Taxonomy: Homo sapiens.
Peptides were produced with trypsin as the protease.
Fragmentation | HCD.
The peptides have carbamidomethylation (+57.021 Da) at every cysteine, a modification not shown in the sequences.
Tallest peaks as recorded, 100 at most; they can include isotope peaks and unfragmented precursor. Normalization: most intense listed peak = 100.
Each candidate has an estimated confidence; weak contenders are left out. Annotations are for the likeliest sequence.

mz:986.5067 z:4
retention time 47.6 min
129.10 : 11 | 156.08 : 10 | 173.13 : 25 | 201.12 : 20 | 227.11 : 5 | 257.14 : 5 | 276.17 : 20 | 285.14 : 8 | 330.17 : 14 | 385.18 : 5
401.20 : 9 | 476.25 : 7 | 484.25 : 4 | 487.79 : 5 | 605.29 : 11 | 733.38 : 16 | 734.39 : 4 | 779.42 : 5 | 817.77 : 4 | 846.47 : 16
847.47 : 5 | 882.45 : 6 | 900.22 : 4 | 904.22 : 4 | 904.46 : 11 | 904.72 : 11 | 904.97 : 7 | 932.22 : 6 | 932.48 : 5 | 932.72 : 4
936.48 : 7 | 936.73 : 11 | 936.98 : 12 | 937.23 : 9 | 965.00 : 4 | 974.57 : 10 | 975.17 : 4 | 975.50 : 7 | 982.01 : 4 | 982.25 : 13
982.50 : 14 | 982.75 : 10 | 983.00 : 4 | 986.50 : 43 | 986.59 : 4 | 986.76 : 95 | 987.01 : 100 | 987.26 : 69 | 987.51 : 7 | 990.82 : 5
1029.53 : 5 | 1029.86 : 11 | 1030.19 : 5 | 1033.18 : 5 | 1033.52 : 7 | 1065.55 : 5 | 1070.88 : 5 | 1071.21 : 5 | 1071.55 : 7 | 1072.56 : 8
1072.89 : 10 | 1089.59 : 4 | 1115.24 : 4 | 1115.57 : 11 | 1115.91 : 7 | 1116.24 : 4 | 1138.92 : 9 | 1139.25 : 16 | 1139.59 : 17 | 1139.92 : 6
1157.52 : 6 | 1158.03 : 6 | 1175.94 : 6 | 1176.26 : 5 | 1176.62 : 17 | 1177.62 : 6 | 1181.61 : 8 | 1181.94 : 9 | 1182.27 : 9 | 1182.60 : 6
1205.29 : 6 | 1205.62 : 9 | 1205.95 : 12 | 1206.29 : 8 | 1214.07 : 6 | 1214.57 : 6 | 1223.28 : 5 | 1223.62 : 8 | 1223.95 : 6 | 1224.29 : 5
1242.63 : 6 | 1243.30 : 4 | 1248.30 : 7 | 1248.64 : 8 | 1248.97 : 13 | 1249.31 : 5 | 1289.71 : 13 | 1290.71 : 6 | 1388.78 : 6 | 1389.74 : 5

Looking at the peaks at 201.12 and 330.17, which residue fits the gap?
The difference is 129.05, which corresponds to glutamate (E), residue mass 129.04.

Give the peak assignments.
276.17: y2, 476.25: y4, 605.29: y5, 733.38: y6, 846.47: y7, 974.57: y8, 487.79: y8++, 1089.59: y9, 1176.62: y10, 1289.71: y11, 1388.78: y12, 779.42: y19+++, 817.77: y20+++, 975.17: y24+++, 1029.53: y25+++, 1115.24: y27+++, 1138.92: y28+++, 1181.61: y29+++, 1205.29: y30+++, 1248.30: y31+++, 936.48: y31++++, 201.12: b2, 330.17: b3, 401.20: b4, 1157.52: b19++, 1214.07: b20++, 1033.18: b26+++, 1070.88: b27+++, 1223.28: b31+++, 1072.56: y9-NH3, 173.13: a2, 982.01: parent-H2O++++, 982.25: parent-NH3++++, 986.50: parent++++, 734.39: y6 13C, 847.47: y7 13C, 936.73: y31++++ 13C, 936.98: y31++++ 13C2, 937.23: y31++++ 13C3, 975.50: y24+++ 13C, 982.50: parent-NH3++++ 13C, 982.75: parent-NH3++++ 13C2, 983.00: parent-NH3++++ 13C3, 986.76: parent++++ 13C, 987.01: parent++++ 13C2, 987.26: parent++++ 13C3, 1029.86: y25+++ 13C, 1030.19: y25+++ 13C2, 1033.52: b26+++ 13C, 1071.21: b27+++ 13C, 1071.55: b27+++ 13C2, 1115.57: y27+++ 13C, 1115.91: y27+++ 13C2, 1116.24: y27+++ 13C3, 1139.25: y28+++ 13C, 1139.59: y28+++ 13C2, 1139.92: y28+++ 13C3, 1158.03: b19++ 13C, 1177.62: y10 13C, 1181.94: y29+++ 13C, 1182.27: y29+++ 13C2, 1182.60: y29+++ 13C3, 1205.62: y30+++ 13C, 1205.95: y30+++ 13C2, 1206.29: y30+++ 13C3, 1214.57: b20++ 13C, 1223.62: b31+++ 13C, 1223.95: b31+++ 13C2, 1224.29: b31+++ 13C3, 1248.64: y31+++ 13C, 1248.97: y31+++ 13C2, 1249.31: y31+++ 13C3, 1290.71: y11 13C

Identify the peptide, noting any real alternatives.
- SLEAQAEKYSQKEDRYEEEIKVLSDKLKEAETR 0.99